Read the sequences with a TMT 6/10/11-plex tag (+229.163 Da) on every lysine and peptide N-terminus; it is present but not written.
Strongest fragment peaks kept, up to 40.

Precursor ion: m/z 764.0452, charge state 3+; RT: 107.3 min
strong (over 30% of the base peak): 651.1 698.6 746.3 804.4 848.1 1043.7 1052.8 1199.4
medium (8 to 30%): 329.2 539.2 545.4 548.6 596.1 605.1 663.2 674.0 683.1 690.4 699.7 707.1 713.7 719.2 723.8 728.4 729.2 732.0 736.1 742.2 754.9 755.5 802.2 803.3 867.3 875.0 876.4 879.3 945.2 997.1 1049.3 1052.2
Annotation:
539.2	y6
596.1	y7 +G
683.1	y8 +S
879.3	b6
1049.3	b8 +GL
754.9	b12^2+
804.4	b13^2+ +V
848.1	b14^2+ +S
876.4	b15^2+ +G
1052.8	b19^2+
867.3	b15-18^2+
1043.7	b19-18^2+
Rank 1: NVMSAFGLTDDQVSGPPSAPA
P(correct): 0.90
Theoretical neutral mass: 2289.1150 Da
Mass error: -0.5 ppm
Protein: Protein TFG (TFG, Q92734)
Protein positions: 180-200
Organism: Homo sapiens
Neutral mass: 2289.114 Da
Peptide ends: one end was not made by the enzyme
Residues the ladder does not order: N1-F6, G7-L8, T9-Q12, P16-A19, P20-A21

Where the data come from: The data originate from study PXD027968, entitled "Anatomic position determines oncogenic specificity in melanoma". This sample is of Homo sapiens origin. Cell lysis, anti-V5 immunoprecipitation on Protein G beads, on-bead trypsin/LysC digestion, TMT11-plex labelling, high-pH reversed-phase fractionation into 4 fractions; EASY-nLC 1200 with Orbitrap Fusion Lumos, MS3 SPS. Sample details: strain: WM3918; material: melanoma cells; genotype: CRKL overexpression; extract: anti-V5 immunoprecipitation; multiplexed groups: V5-tagged CRKL bait (6 replicates) and untagged CRKL control (5 replicates). Proteolytic enzyme: trypsin. Tandem mass spectra were obtained on Orbitrap Fusion Lumos by means of CID fragmentation. Fragments were measured at unit resolution, so match them within 0.5 m/z.